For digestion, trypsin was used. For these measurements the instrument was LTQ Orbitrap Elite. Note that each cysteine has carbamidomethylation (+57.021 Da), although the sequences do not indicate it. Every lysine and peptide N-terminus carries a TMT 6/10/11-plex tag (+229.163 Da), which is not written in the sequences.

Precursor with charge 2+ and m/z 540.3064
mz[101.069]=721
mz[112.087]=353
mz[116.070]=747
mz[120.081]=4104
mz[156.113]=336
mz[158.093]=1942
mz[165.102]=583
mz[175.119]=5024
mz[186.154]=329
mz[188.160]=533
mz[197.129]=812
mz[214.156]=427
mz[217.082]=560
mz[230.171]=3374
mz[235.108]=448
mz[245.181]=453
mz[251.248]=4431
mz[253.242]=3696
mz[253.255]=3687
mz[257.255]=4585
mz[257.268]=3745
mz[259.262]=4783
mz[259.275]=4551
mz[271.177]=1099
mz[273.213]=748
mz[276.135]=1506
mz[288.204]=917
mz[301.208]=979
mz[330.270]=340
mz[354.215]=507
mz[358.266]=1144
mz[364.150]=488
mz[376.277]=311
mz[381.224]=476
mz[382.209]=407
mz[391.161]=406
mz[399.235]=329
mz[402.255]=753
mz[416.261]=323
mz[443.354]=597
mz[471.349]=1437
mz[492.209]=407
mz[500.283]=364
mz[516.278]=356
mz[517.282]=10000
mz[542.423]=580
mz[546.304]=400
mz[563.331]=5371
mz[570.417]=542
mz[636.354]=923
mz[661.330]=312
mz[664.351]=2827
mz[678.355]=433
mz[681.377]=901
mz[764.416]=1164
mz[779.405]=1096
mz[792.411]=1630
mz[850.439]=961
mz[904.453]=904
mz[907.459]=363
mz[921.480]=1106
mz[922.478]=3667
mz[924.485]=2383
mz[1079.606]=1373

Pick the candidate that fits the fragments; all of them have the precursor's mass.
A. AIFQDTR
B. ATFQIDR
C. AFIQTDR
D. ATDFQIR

D, sequence ATDFQIR. Matched b and y ion counts: 3 for A, 5 for B, 3 for C and 11 for D.

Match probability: 99%
Explained peaks: 517.28 = b3, 563.33 = y4, 175.12 = y1, 120.08 = Imm-F, 230.17 = tag ion, 664.35 = b4, 158.09 = y1-NH3, 792.41 = b5, 1079.61 = precursor, 764.42 = a5, 271.18 = y2-NH3, 779.41 = y6, 301.21 = b1, 636.35 = a4, 288.20 = y2, 402.26 = b2, 273.21 = a1, 364.15 = int TDF, 678.36 = y5, 492.21 = int TDFQ, 391.16 = int DFQ, 546.30 = y4-NH3, 112.09 = Imm-R-NH3, 399.24 = y3-NH3, 416.26 = y3, 661.33 = y5-NH3